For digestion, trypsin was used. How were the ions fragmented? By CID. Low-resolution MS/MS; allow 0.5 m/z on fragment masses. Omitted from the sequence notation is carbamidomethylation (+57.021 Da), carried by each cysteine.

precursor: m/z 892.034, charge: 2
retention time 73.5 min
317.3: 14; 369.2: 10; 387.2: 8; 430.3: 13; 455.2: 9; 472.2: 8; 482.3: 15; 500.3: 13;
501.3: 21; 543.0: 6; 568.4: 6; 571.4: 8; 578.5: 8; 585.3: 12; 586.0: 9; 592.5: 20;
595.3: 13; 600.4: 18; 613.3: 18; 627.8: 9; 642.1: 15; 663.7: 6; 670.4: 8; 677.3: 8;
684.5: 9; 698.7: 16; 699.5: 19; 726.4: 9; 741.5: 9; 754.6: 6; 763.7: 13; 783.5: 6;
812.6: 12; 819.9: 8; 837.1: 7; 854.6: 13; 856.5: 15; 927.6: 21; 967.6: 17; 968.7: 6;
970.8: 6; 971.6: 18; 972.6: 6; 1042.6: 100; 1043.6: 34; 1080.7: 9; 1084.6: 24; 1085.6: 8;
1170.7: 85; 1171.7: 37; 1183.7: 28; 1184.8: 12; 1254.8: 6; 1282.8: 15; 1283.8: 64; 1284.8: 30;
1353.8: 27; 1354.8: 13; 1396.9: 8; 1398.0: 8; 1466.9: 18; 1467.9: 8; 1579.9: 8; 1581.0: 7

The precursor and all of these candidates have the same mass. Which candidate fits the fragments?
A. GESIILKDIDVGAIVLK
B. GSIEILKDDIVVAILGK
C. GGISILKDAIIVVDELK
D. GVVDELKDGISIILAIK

GSIEILKDDIVVAILGK, labeled B. Matched b and y ion counts: 20 for A, 31 for B, 2 for C and 12 for D.

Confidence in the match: 99%
Ions assigned: y10 = 1042.6, y11 = 1170.7, y12 = 1283.8, y11 M+1 = 1171.7, y10 M+1 = 1043.6, y12 M+1 = 1284.8, b11 = 1183.7, b13 = 1353.8, b10 = 1084.6, y5 = 501.3, y9 = 927.6, b11++ = 592.5, y7 = 699.5, b14 = 1466.9, b6 = 613.3, y6 = 600.4, b9 = 971.6, b12++ = 642.1, b8 = 856.5, b12 = 1282.8, b5-H2O = 482.3, y3 = 317.3, b6-H2O = 595.3, b5 = 500.3, y14++ = 763.7, y4 = 430.3, b13 M+1 = 1354.8, b11 M+1 = 1184.8, a6 = 585.3, y8 = 812.6, b4-H2O = 369.2, y11++ = 586.0, b7 = 741.5, b10 M+1 = 1085.6, y13 M+1 = 1398.0, b14 M+1 = 1467.9, b15 = 1579.9, b4 = 387.2, y15++ = 819.9, b13++ = 677.3, y13 = 1396.9, b15 M+1 = 1581.0, y14-H2O++ = 754.6, a12 = 1254.8, b9 M+1 = 972.6, b10++ = 543.0